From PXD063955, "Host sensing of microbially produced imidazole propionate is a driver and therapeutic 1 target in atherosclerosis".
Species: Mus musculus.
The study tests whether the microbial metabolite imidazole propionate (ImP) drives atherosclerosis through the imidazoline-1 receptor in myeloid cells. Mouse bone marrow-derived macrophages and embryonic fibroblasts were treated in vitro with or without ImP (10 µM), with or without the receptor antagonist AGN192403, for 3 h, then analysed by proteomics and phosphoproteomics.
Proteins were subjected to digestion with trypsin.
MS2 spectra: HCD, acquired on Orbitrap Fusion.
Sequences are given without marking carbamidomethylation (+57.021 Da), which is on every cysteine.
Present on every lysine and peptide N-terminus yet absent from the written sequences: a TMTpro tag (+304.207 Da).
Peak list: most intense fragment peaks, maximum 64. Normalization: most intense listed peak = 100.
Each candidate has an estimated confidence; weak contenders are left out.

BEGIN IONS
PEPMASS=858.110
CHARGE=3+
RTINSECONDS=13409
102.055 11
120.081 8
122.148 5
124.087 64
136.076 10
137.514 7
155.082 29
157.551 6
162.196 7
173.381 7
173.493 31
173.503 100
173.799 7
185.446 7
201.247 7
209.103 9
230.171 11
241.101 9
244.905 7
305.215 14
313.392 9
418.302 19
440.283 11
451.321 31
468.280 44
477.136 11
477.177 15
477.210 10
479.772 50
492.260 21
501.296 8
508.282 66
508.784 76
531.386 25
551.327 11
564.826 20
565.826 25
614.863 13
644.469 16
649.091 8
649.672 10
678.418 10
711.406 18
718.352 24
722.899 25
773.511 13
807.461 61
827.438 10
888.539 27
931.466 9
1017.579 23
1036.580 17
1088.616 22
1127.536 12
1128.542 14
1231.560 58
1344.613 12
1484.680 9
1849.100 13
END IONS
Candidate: ILLEDEAPGVPGETEPEPGYR
ID confidence: 0.99
Modified residues: only the fixed ones | Monoisotopic mass: 2571.3029 Da | Share of listed intensity explained: 23% | Source protein: Chromodomain helicase DNA binding protein 3 (Chd3, B1AR17) | Organism: Mus musculus | Neutral mass: 2571.308 Da | Order taken from the database: P8-V10, P11-E15, P16-E17, P18-R21
Fragment annotation: imm. E 102.055; imm. Y 136.076; intact tag 305.215; b1 418.302; y4 492.260; b2 531.386; b3 644.469; y6 718.352; b4 773.511; b5 888.539; b6 1017.579; b7 1088.616; y11 1231.560